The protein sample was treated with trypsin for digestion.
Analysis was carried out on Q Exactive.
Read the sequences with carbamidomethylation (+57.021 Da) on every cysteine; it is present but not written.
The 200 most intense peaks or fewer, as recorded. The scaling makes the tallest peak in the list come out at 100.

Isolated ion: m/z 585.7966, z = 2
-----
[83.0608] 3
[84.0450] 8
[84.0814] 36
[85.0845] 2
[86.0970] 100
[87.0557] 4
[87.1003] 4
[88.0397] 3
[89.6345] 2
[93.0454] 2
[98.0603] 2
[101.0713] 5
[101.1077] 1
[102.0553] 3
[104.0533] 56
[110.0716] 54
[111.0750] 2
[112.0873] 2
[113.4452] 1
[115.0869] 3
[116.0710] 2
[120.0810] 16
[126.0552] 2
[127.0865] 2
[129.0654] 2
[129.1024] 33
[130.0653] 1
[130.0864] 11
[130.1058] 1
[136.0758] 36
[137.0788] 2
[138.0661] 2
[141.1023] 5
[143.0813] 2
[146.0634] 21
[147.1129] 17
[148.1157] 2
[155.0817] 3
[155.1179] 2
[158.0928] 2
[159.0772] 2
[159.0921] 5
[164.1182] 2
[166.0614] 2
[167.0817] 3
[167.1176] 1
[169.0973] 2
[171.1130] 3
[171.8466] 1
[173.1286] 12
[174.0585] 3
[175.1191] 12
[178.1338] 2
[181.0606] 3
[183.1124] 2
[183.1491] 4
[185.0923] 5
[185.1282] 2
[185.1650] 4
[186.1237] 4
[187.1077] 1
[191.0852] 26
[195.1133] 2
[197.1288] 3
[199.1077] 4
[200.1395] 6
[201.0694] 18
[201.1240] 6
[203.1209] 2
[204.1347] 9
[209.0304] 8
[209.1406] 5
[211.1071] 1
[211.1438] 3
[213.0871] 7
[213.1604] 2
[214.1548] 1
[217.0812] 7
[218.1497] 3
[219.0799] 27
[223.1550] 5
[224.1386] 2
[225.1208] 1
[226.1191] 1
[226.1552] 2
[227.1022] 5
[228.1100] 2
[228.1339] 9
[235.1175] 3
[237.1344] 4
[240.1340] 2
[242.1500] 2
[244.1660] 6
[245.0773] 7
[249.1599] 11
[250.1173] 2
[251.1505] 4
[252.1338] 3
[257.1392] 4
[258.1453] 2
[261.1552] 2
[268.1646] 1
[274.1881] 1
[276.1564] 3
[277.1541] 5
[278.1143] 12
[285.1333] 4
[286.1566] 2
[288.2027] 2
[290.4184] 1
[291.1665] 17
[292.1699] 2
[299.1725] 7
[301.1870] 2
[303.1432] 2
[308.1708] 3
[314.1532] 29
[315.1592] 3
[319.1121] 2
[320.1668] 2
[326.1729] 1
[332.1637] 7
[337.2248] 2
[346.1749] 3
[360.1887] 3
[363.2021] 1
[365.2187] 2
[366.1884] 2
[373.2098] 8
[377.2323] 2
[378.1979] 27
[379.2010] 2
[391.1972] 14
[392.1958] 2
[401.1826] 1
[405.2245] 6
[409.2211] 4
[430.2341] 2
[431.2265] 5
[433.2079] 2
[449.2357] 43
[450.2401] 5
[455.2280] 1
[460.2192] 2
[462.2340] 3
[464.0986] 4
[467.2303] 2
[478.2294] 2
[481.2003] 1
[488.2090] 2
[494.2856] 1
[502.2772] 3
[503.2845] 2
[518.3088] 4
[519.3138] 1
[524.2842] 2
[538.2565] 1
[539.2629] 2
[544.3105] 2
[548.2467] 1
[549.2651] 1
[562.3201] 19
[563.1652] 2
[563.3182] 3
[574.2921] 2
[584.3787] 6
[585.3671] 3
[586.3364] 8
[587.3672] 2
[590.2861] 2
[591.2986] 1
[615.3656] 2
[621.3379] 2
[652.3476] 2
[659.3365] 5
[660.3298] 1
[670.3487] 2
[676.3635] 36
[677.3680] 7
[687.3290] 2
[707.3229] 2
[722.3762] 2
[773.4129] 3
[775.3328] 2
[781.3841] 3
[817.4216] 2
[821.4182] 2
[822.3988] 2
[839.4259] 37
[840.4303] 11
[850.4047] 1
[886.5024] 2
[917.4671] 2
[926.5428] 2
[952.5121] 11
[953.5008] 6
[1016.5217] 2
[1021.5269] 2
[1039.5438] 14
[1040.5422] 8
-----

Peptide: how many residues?
11 residues.

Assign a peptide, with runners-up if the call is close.
MSLYNIASSGK (0.99)

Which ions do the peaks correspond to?
immonium L/I 86.0970; immonium M 104.0533; y5 449.2357; y8 839.4259; y7 676.3635; immonium Y 136.0758; immonium K-NH3 84.0814; y1-H2O 129.1024; b3-H2O 314.1532; y4 378.1979; b2 219.0799; a2 191.0852; y6 562.3201; b2-H2O 201.0694; y3 291.1665; y1 147.1129; y10 1039.5438; internal LYN 391.1972; internal YN 278.1143; internal SL-CO 173.1286; internal LY-CO 249.1599; y8 M+1 840.4303; y9 952.5121; y1-NH3 130.0864; internal NI 228.1339; y2 204.1347; y10 M+1 1040.5422; internal NIA 299.1725; y7 M+1 677.3680; b3 332.1637; internal SL 201.1240; internal NI-CO 200.1395; y5 M+1 450.2401; y7-NH3 659.3365; internal LY 277.1541; y5-H2O 431.2265; immonium N 87.0557; immonium L/I M+1 87.1003; y2-H2O 186.1237; y6 M+1 563.3182; internal YNIA 462.2340; b3-H2O M+1 315.1592; y4-H2O 360.1887; y8-H2O 821.4182; internal SL-H2O 183.1124; immonium Y M+1 137.0788; internal YN-CO 250.1173; y4 M+1 379.2010; internal AS 159.0772; internal SLYN 478.2294; y8-NH3 822.3988; y6-H2O 544.3105; y1 M+1 148.1157; immonium K-NH3 M+1 85.0845; internal IA 185.1282; y10-H2O 1021.5269; y3 M+1 292.1699; immonium K 101.1077; y1-H2O M+1 130.1058; y2-NH3 187.1077; y5++ 225.1208

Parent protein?
Alpha-1,4 glucan phosphorylase (M514_10296, A0A085NIT5), residues 1169 to 1179; the same sequence is also encoded elsewhere (other genes: 1).

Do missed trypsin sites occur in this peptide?
None.

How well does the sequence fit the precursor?
Since the calculated m/z is 585.7948, the error works out to +3.1 ppm.

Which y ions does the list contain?
y1, y2, y3, y4, y5, y6, y7, y8, y9 and y10.